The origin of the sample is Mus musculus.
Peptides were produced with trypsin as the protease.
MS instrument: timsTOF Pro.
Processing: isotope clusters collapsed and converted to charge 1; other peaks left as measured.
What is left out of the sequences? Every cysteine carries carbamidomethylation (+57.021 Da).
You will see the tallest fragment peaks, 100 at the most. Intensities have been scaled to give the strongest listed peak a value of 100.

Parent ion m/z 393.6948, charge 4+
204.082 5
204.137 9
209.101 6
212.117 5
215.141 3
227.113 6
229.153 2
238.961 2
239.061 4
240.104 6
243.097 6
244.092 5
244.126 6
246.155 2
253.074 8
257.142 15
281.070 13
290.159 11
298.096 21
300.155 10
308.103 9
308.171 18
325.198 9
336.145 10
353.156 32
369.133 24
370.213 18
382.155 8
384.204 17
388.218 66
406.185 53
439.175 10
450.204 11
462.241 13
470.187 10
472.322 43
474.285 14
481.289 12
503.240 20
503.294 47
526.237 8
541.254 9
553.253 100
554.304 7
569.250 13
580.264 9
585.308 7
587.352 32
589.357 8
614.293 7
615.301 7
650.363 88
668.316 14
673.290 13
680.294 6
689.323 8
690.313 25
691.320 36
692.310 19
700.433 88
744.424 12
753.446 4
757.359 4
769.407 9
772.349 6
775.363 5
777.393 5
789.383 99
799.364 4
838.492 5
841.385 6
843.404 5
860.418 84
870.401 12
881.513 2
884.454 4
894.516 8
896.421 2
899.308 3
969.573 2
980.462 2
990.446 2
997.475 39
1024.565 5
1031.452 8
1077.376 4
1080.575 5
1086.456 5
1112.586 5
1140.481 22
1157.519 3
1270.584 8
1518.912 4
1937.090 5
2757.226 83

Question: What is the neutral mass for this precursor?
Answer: Computed: 1570.750 Da. Method: (m/z − 1.00728) × 4.

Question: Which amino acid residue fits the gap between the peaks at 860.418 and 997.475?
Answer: Gap 137.057: histidine (H), residue mass 137.059.

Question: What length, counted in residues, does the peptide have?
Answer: Residue count: 13.

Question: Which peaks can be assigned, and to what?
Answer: y2 at 246.155, y3 at 406.185, y4 at 553.253, y5 at 690.313, y6 at 789.383, y7 at 860.418, y8 at 997.475, y10 at 1270.584, b2 at 215.141, y5-17 at 673.290, y6-17 at 772.349, y9-17 at 1140.481, int HAV at 308.171, int CHA at 369.133, int VHF at 384.204

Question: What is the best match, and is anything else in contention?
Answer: TLSLCHAVHFCAR
Confidence: secure